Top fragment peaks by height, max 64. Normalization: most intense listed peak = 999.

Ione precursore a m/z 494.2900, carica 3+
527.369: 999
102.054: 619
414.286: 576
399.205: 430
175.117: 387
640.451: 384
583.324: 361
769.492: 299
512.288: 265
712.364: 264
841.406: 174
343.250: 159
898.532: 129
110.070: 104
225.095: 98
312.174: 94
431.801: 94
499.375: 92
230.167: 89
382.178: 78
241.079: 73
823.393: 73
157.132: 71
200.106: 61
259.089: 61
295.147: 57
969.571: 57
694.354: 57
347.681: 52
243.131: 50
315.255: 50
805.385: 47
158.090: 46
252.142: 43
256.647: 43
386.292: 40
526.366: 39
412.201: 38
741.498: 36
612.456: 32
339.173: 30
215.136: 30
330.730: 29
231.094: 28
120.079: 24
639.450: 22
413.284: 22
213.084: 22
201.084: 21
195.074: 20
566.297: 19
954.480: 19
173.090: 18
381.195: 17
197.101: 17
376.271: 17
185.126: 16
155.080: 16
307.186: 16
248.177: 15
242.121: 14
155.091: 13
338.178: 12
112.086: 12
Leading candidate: (tmt)-IALLEEAISHR - 99%
Modifications: a TMT 6/10/11-plex tag on the N-terminus | Formula: C63[13C]4H114N17[15N]O19 | Calculated monoisotopic mass: 1479.8612 Da | Precursor mass error: -8.8 ppm | Explained intensity: 93% | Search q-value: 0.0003 | Protein: Uncharacterized protein (NEMVEDRAFT_v1g232854, A7S833) | Position in protein: 290-300 | Taxon: Nematostella vectensis | Neutral mass: 1479.848 Da
Fragment assignments: 527.369: b3 | 102.054: immonium E | 414.286: b2 | 399.205: y3 | 175.117: y1 | 640.451: b4 | 583.324: y5 | 769.492: b5 | 512.288: y4 | 712.364: y6 | 841.406: y7 | 343.250: b1 | 898.532: b6 | 110.070: immonium H | 225.095: SH internal | 312.174: y2 | 499.375: a3 | 230.167: tag ion | 382.178: y3-NH3 | 241.079: EE-H2O internal | 823.393: y7-H2O | 157.132: AL-CO internal | 200.106: y3++ | 259.089: EE internal | 295.147: y2-NH3 | 969.571: b7 | 694.354: y6-H2O | 347.681: y6-H2O++ | 243.131: LE internal | 315.255: a1 | 158.090: y1-NH3 | 256.647: y4++ | 386.292: a2 | 412.201: y7-H2O++ | 741.498: a5 | 612.456: a4 | 215.136: LE-CO internal | 231.094: EE-CO internal | 201.084: EA internal | 566.297: y5-NH3 | 954.480: y8 | 173.090: EA-CO internal | 381.195: y3-H2O | 197.101: SH-CO internal | 185.126: AL internal | 338.178: ISH internal | 112.086: immonium R-NH3

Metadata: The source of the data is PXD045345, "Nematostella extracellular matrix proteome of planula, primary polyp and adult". The sample comes from Nematostella vectensis. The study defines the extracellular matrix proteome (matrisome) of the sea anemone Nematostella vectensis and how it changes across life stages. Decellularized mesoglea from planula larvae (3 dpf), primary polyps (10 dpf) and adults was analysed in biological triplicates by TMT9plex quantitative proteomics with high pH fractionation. The protein sample was treated with trypsin for digestion. Spectra were acquired on Q Exactive.